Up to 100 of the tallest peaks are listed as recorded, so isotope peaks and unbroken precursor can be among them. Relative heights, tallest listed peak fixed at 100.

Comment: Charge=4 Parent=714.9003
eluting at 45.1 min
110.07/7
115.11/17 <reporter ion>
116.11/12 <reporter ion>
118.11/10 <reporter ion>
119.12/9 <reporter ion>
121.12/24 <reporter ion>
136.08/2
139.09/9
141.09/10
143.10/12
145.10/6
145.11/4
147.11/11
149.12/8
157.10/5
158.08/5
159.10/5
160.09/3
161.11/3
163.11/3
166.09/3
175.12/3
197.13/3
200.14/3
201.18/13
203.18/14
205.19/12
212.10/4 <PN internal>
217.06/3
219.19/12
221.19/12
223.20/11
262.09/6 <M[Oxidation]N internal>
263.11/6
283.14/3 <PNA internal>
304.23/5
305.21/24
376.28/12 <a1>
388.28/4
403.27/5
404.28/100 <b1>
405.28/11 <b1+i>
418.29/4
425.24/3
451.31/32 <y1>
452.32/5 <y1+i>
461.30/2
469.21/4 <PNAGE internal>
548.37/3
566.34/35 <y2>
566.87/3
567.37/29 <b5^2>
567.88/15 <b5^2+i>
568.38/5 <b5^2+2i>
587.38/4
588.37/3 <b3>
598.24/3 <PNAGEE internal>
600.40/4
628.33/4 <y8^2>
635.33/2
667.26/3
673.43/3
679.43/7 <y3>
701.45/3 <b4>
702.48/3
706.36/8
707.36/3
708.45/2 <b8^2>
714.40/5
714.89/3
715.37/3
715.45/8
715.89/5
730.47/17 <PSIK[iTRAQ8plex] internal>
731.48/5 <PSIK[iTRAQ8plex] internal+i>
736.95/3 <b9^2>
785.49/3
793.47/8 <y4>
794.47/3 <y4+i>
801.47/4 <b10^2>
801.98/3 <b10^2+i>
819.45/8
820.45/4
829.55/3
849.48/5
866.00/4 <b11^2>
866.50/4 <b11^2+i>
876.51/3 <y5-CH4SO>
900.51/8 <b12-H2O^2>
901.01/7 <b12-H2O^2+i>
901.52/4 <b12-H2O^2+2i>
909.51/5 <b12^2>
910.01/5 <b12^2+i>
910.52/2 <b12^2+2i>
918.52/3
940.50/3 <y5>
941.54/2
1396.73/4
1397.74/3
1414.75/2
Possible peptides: {"[iTRAQ8plex]-VPSIK[iTRAQ8plex]PNAGEESVM[Oxidation]NLDK[iTRAQ8plex]": "99%"}
Elemental formula: C103[13C]21H210N31[15N]3O39S; Calculated monoisotopic mass: 2855.5831 Da; Precursor error: -3.8 ppm; Intensity explained: 57%; Cleavages seen: 14 of 17; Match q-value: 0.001; Order taken from the database: P2-S3, P6-A8

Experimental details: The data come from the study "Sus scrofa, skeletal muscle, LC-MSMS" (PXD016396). Material from Sus scrofa domesticus was analysed. Conditions of this sample: run type: fraction series; strain: Duroc x Landrace x Large White crossbred; material: longissimus dorsi skeletal muscle; multiplexed diets: control (1.31% lysine), lysine deficiency (0.83% lysine), lysine rescue, pooled reference; fraction: 12. For digestion, trypsin was used. Instrument used: Orbitrap Fusion. Fragmentation used: HCD.